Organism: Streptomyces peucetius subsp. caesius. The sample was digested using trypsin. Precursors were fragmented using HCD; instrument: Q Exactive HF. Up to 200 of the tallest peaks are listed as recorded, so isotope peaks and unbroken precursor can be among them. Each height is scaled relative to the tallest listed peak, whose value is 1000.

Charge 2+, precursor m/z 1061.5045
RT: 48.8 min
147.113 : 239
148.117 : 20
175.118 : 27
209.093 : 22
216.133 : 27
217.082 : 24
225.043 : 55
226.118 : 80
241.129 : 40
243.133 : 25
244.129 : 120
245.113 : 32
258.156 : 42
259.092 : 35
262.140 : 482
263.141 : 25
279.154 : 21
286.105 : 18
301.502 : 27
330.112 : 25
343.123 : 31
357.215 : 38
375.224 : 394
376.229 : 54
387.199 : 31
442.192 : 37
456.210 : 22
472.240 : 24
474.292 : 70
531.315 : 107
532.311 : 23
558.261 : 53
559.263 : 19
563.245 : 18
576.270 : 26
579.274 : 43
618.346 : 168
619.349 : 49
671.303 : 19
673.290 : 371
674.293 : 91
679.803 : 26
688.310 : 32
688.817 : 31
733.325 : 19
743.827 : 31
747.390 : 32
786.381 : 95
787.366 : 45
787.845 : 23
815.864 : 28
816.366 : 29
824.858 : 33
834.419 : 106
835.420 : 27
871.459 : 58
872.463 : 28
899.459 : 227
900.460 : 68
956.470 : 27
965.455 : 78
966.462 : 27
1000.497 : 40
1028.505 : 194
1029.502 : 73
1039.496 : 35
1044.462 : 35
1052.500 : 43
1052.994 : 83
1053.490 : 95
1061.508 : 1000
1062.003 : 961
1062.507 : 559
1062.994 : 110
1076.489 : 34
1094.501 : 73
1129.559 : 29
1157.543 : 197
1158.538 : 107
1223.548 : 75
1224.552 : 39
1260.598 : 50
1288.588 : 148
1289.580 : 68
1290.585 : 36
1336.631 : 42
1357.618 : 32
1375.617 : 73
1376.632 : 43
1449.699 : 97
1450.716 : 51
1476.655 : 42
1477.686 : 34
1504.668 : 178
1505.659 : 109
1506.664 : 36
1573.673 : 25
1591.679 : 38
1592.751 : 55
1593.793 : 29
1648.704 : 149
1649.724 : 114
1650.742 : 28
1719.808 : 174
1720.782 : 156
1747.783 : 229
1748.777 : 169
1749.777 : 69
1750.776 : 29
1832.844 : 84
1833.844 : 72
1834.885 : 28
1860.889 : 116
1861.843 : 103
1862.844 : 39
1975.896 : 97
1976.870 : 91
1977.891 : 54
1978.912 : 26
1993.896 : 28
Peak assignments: 147.11 (y1); 148.12 (y1 iso1); 217.08 (internal SE); 241.13 (b2-17); 243.13 (internal IE); 244.13 (y2-18); 245.11 (y2-17); 258.16 (b2); 259.09 (internal EE); 262.14 (y2); 263.14 (y2 iso1); 357.22 (y3-18); 375.22 (y3); 376.23 (y3 iso1); 387.20 (b3); 474.29 (y4); 531.32 (y5); 558.26 (b5); 559.26 (b5 iso1); 579.27 (b10^2+); 618.35 (y6); 619.35 (y6 iso1); 673.29 (b6); 674.29 (b6 iso1); 679.80 (b12-17^2+); 688.31 (b12^2+); 688.82 (b12^2+ iso1); 743.83 (b13-18^2+); 747.39 (y7); 786.38 (b7); 787.85 (b14-17^2+); 815.86 (b15-18^2+); 816.37 (b15-18^2+ iso1); 824.86 (b15^2+); 834.42 (y8); 835.42 (y8 iso1); 871.46 (a8); 872.46 (a8 iso1); 899.46 (b8); 900.46 (b8 iso1); 965.46 (y9); 966.46 (y9 iso1); 1028.51 (b9); 1029.50 (b9 iso1); 1052.50 (precursor-18^2+); 1052.99 (precursor-17^2+); 1053.49 (precursor-17^2+ iso1); 1061.51 (precursor^2+); 1062.00 (precursor^2+ iso1); 1062.51 (precursor^2+ iso2); 1076.49 (y10-18); 1094.50 (y10); 1157.54 (b10); 1158.54 (b10 iso1); 1223.55 (y11); 1224.55 (y11 iso1); 1260.60 (a11); 1288.59 (b11); 1289.58 (b11 iso1); 1290.59 (b11 iso2); 1336.63 (y12); 1357.62 (b12-18); 1375.62 (b12); 1376.63 (b12 iso1); 1449.70 (y13); 1476.66 (a13); 1504.67 (b13); 1505.66 (b13 iso1); 1506.66 (b13 iso2); 1573.67 (b14-18); 1591.68 (b14); 1648.70 (b15); 1747.78 (b16); 1748.78 (b16 iso1); 1749.78 (b16 iso2); 1750.78 (b16 iso3); 1975.90 (b18)
Top candidate: TREGNDLIEEMSESGVIDK
Assignment confidence: 0.99
Modified residues: none | Elemental formula: C86H144N24O36S | Theoretical neutral mass: 2120.9896 Da | Error: +2.3 ppm | Matched intensity: 81% | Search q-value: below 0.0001 | Residues the ladder does not order: T1-R2, G4-N5